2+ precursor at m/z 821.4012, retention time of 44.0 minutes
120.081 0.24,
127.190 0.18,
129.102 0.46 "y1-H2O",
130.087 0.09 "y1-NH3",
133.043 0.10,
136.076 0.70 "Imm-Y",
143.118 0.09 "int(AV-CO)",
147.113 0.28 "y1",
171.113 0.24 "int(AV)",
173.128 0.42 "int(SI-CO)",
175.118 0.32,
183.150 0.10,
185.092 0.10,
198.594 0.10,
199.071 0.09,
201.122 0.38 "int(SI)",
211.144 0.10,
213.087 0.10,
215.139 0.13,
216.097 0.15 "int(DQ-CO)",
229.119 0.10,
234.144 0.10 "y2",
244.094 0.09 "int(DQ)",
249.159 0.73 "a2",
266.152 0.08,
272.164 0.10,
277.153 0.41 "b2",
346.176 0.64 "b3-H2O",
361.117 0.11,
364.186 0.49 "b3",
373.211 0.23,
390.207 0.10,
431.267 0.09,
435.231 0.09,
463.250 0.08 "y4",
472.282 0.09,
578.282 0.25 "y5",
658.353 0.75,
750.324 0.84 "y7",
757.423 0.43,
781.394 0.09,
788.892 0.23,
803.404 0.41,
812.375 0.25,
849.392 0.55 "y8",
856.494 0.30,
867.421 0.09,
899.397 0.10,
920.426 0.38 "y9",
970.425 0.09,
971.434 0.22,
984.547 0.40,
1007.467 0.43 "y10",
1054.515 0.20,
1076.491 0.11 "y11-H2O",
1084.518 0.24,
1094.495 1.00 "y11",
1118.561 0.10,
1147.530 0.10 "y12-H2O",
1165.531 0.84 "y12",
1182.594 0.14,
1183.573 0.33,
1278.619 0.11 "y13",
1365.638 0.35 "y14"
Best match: LYSIASSAVGDDQTSK (very strong, 99%)
Precursor mass error: -0.9 ppm
Cleavages seen: 12 of 15
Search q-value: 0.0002
Precursor neutral mass: 1640.788 Da

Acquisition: Digestion enzyme: trypsin. The method of fragmentation was HCD.